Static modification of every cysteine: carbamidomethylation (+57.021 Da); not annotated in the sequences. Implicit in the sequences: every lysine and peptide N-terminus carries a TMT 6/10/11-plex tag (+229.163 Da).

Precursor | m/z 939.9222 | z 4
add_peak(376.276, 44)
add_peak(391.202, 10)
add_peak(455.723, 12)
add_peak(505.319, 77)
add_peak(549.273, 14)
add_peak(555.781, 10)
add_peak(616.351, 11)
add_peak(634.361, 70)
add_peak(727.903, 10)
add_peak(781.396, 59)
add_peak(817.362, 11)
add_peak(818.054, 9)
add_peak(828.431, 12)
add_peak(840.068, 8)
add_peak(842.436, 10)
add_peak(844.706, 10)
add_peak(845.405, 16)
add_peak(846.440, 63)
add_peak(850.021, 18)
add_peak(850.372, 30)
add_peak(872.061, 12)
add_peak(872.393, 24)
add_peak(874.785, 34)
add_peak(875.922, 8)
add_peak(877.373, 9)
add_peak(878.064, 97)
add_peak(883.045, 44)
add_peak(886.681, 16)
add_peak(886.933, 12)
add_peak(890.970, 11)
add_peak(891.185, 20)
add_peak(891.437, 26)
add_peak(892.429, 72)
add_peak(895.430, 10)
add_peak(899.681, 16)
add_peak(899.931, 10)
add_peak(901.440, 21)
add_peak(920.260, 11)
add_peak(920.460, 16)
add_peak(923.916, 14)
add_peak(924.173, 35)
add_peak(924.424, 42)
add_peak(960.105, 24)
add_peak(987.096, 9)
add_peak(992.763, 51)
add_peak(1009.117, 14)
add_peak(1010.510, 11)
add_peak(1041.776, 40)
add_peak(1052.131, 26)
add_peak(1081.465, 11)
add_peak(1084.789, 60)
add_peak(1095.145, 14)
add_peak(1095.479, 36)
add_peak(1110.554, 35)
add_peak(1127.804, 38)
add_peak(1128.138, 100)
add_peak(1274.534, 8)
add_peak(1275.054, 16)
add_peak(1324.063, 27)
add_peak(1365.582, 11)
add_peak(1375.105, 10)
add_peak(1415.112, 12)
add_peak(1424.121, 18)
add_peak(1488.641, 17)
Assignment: NKNS(+79.97)DKS(+79.97)ET(+79.97)NDEEEVTVEM(+15.99)EEK (confidence 0.85) / none of these (confidence 0.15)
Calculated mass: 3755.6586 Da | Mass error: +0.3 ppm | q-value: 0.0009 | Source protein: Uncharacterized protein (PF3D7_0822900, Q8IB63) | Protein's organism: Plasmodium falciparum | Observed mass: 3755.660 Da
Labelled peaks: 376.276 is y(1); 505.319 is y(2); 634.361 is y(3); 781.396 is y(4); 391.202 is y(4)++; 455.723 is y(5)++; 1110.554 is y(7); 555.781 is y(7)++; 549.273 is b(5)++; 727.903 is b(6)++; 875.922 is b(8)++; 1274.534 is b(14)++; 850.021 is b(14)+++; 1324.063 is b(15)++; 883.045 is b(15)+++; 1424.121 is b(17)++; 1488.641 is b(18)++; 992.763 is b(18)+++; 1041.776 is b(19)+++; 1084.789 is b(20)+++; 1127.804 is b(21)+++; 616.351 is y(3)-H2O; 846.440 is y(5)-CH4SO; 892.429 is y(5)-H2O; 1365.582 is b(16)-H2O++; 1415.112 is b(17)-H2O++; 1128.138 is b(21)+++ 13C

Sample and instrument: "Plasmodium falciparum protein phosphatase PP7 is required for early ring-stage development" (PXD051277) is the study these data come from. Material from Plasmodium falciparum 3D7 was analysed. The sample: strain: 3D7 DiCre PP7-HA:loxP; material: schizonts (saponin-lysed parasite pellet); medium: RPMI 1640 with Albumax II in human erythrocytes; extract: SMOAC phosphopeptide enrichment, basic reversed-phase fractionation; tmt channels: vehicle (DMSO) vs rapamycin-induced PP7 disruption, 5 each; fraction: fraction 4. Cleavage enzyme: trypsin. Instrument used: Orbitrap Eclipse. Fragmentation used: CID.